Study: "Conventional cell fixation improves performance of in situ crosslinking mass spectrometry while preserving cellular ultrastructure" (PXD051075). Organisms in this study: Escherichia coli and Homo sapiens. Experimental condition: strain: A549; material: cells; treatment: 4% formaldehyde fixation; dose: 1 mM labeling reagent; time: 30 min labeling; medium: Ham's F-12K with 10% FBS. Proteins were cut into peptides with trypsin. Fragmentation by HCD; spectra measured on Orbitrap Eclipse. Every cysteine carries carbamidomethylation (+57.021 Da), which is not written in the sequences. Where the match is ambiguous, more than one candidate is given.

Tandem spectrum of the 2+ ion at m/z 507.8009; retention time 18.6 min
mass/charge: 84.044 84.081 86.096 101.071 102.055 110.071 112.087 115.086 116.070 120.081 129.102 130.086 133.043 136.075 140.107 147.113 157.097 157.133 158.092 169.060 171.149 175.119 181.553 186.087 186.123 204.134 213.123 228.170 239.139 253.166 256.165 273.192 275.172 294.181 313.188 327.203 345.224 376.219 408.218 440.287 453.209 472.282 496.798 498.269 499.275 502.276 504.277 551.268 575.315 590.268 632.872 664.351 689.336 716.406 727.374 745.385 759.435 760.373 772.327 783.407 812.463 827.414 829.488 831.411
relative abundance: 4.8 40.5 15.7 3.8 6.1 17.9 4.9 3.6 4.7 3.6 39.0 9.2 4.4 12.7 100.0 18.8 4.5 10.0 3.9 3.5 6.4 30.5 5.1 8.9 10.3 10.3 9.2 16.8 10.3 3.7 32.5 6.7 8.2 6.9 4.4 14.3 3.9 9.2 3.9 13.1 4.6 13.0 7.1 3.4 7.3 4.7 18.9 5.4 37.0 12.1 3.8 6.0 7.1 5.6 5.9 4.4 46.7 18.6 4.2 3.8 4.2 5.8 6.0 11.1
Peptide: AK[+56.0262]K[+56.0262]AGATAGK
Certainty: very likely, 90%
Modified residues: propionylation on K2 and propionylation on K3
Monoisotopic mass: 1013.5869 Da
Intensity explained: 44%
Backbone bonds with an ion: 8 of 9
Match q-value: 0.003
Observed mass: 1013.587 Da
Order not shown by the fragments: G5-A6
Annotation: 759.435 -> y8, 84.081 -> Imm-K-17, 129.102 -> y1-18, 575.315 -> y7, 256.165 -> b2, 504.277 -> y6, 147.113 -> y1, 228.170 -> a2, 440.287 -> b3, 472.282 -> y9^2, 239.139 -> b2-17, 186.123 -> y2-18, 204.134 -> y2, 376.219 -> y4, 130.086 -> y1-17, 275.172 -> y3, 313.188 -> K[+56.0262]AG internal